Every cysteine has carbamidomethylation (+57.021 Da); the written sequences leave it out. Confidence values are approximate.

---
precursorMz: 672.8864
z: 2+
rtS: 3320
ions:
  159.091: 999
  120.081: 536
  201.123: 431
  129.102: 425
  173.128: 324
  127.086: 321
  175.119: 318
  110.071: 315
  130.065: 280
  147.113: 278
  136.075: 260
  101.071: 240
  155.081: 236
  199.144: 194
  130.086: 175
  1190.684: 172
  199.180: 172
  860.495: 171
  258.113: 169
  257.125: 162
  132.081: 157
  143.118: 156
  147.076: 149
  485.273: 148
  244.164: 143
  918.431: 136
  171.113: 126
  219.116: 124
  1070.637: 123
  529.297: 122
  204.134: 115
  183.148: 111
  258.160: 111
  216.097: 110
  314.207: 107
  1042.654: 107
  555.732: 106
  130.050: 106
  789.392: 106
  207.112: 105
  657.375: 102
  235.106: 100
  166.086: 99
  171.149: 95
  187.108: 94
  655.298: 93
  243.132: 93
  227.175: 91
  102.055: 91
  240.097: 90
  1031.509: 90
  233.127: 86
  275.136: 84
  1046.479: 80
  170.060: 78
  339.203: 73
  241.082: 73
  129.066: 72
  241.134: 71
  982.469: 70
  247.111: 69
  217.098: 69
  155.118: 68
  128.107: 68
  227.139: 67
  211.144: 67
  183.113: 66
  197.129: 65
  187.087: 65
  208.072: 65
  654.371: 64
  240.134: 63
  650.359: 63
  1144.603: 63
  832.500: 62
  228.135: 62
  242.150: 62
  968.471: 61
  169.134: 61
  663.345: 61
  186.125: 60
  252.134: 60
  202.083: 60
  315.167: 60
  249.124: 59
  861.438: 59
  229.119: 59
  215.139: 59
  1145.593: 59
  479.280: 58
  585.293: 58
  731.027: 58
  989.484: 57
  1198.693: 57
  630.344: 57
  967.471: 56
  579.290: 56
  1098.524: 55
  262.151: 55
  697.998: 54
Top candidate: GPPLERPLPIQQ 85%
Calculated monoisotopic mass: 1343.7561 Da
Matched intensity: 19%
Backbone bonds with an ion: 7 of 11
Source protein: Epidermal growth factor receptor kinase substrate 8-like protein 3 (Eps8l3, Q91WL0)
Position in protein: 169-180
Species: Mus musculus
Annotated peaks: imm(Q) = 101.071; imm(E) = 102.055; a2+ = 127.086; y1-H2O+ = 129.066; y1-NH3+ = 130.050; y1+ = 147.076; b2+ = 155.081; b3+ = 252.134; y2-H2O+ = 257.125; y2+ = 275.136; b9++ = 479.280; y4+ = 485.273; b6+ = 650.359; a8+ = 832.500; b8+ = 860.495; b10+ = 1070.637; y10+ = 1190.684; b11+ = 1198.693

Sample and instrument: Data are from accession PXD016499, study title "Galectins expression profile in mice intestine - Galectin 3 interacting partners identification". In terms of species, the sample is from Mus musculus. The protease here was trypsin. Fragment ions were generated by HCD.